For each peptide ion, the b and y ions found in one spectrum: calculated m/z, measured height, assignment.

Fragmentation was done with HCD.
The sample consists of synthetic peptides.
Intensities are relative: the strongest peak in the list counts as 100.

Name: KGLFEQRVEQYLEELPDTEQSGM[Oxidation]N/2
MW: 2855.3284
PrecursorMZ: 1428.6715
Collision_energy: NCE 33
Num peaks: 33
133.061 2 y1
186.124 1 b2
280.096 23 y2
299.208 5 b3
337.118 15 y3
424.150 30 y4
446.276 9 b4
552.208 36 y5
575.319 13 b5
681.251 9 y6
703.377 3 b6
746.401 4 b12 2+
782.299 16 y7
810.923 8 b13 2+
859.478 10 b7
875.444 17 b14 2+
897.325 2 y8
931.986 14 b15 2+
958.547 8 b8
980.512 3 b16 2+
994.378 100 y9
1038.026 5 b17 2+
1087.589 19 b9
1107.462 15 y10
1153.071 6 b19 2+
1215.648 10 b10
1217.100 6 b20 2+
1236.505 1 y11
1260.616 3 b21 2+
1289.127 2 b22 2+
1362.645 2 b23 2+
1378.711 6 b11
1491.795 1 b12

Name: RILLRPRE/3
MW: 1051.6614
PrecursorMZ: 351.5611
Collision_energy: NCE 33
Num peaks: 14
148.060 5 y1
201.111 9 y3 2+
270.192 67 b2
279.161 4 y4 2+
304.162 11 y2
326.734 25 b5 2+
335.703 5 y5 2+
375.261 9 b6 2+
383.277 90 b3
392.245 36 y6 2+
401.214 100 y3
448.787 51 y7 2+
496.361 32 b4
783.484 2 y6

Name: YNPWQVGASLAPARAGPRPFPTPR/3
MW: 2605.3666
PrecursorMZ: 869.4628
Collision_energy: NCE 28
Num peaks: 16
175.119 22 y1
278.114 57 b2
375.166 9 b3
689.304 13 b5
710.402 13 y13 2+
714.393 13 y6
788.373 17 b6
845.394 9 b7
845.979 13 y16 2+
881.497 13 y17 2+
910.008 100 y18 2+
959.542 61 y19 2+
1023.571 52 y20 2+
1024.569 22 y9
1116.611 17 y21 2+
1165.137 61 y22 2+

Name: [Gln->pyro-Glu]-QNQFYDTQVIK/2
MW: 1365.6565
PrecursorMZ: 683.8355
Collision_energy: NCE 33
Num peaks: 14
147.113 23 y1
226.082 34 b2
260.197 20 y2
354.141 100 b3
359.265 11 y3
487.324 6 y4
501.209 19 b4
588.372 20 y5
664.273 3 b5
703.398 44 y6
866.462 51 y7
880.347 2 b7
1013.530 20 y8
1141.589 2 y9

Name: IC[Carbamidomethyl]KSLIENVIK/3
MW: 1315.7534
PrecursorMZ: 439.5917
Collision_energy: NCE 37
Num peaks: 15
147.113 99 y1
260.197 95 y2
274.122 36 b2
301.670 2 b5 2+
359.265 24 y3
402.217 13 b3
473.308 43 y4
489.249 47 b4
522.327 4 y9 2+
602.351 100 y5
715.435 29 y6
844.460 2 b7
915.551 40 y8
958.503 3 b8
1043.646 1 y9

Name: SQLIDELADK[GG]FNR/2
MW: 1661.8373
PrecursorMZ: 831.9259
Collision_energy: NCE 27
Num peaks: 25
175.119 6 y1
216.098 81 b2
289.162 10 y2
329.182 78 b3
436.230 13 y3
442.266 16 b4
557.293 6 b5
611.297 4 y9 2+
667.839 7 y10 2+
678.368 20 y4
686.336 12 b6
724.381 20 y11 2+
788.410 2 y12 2+
793.395 34 y5
799.420 11 b7
864.432 60 y6
870.457 5 b8
977.516 36 y7
985.484 3 b9
1106.559 33 y8
1221.586 100 y9
1227.622 3 b10
1334.670 46 y10
1374.690 2 b11
1447.754 23 y11

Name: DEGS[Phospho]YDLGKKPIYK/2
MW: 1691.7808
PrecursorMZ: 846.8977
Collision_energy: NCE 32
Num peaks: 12
147.113 28 y1
245.077 28 b2
310.176 72 y2
473.808 10 y8 2+
520.313 100 y4
648.408 36 y5
724.863 16 y12 2+
789.384 45 y13 2+
833.524 53 y7
946.608 37 y8
1061.635 38 y9
1448.719 10 y12

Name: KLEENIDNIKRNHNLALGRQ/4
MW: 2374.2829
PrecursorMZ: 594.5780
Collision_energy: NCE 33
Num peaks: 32
147.076 100 y1
242.186 6 b2
360.199 8 y3
371.229 3 b3
454.757 2 y8 2+
473.283 21 y4
500.271 2 b4
511.962 10 y13 3+
535.622 3 b13 3+
544.320 37 y5
550.305 3 y14 3+
573.636 11 b14 3+
587.999 2 y15 3+
589.829 6 y10 2+
599.327 2 b10 2+
611.331 11 b15 3+
614.314 4 b5
626.013 4 y16 3+
635.010 3 b16 3+
653.876 18 y11 2+
669.028 8 y17 3+
710.418 4 y12 2+
712.042 22 y18 3+
749.737 23 y19 3+
767.440 13 y13 2+
771.447 6 y7
802.929 3 b13 2+
824.953 9 y14 2+
842.425 5 b7
881.495 2 y15 2+
938.517 5 y16 2+
1003.038 4 y17 2+

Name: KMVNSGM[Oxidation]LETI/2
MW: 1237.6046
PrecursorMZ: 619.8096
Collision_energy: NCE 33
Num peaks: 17
132.102 41 y1
233.150 100 y2
260.143 4 b2
309.157 10 b6 2+
359.211 15 b3
362.192 1 y3
382.675 23 b7 2+
473.254 6 b4
503.738 2 b9 2+
554.262 7 b10 2+
560.286 7 b5
617.308 32 b6
764.343 71 b7
877.427 52 b8
979.477 3 y9
1006.470 39 b9
1107.517 9 b10

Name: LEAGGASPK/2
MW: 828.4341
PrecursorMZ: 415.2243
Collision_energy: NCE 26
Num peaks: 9
147.113 7 y1
243.134 38 b2
244.166 22 y2
314.171 2 b3
331.198 8 y3
459.256 3 y5
516.278 19 y6
587.315 100 y7
716.357 28 y8